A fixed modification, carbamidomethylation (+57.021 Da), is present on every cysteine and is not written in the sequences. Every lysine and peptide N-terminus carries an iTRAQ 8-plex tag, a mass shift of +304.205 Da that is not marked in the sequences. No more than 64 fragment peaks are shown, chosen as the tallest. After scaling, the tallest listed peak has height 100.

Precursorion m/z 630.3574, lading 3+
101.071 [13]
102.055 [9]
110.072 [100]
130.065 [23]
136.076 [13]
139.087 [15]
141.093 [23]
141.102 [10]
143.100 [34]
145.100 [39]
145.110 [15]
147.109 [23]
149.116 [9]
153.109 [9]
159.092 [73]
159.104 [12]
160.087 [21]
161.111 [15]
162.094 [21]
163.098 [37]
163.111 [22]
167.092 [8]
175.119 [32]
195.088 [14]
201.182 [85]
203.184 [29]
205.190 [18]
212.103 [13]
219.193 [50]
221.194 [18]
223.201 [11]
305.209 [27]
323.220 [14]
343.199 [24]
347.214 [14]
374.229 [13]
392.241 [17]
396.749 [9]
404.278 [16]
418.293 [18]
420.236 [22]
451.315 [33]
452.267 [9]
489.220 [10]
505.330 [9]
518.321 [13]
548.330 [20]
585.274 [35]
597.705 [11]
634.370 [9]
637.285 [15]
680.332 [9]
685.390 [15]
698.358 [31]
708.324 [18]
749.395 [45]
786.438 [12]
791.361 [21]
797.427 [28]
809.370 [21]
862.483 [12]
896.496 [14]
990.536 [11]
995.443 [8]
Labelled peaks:
101.071 → immonium Q
102.055 → immonium E
110.072 → immonium H
305.209 → tag ion
343.199 → y3++
392.241 → b1
451.315 → y1
505.330 → b2
548.330 → y2
634.370 → b3
685.390 → y3
749.395 → b4
786.438 → y4
862.483 → b5
990.536 → b6
Best match: SLEDLQLTHN(-17.03)K (more likely than not)
Precursor neutral mass: 1888.050 Da

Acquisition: The sample was obtained from Homo sapiens. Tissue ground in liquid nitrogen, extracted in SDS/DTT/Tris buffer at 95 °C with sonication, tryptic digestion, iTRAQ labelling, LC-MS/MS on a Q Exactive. Sample details: material: uterosacral ligament connective tissue. Enzyme: trypsin. Instrument used: Q Exactive.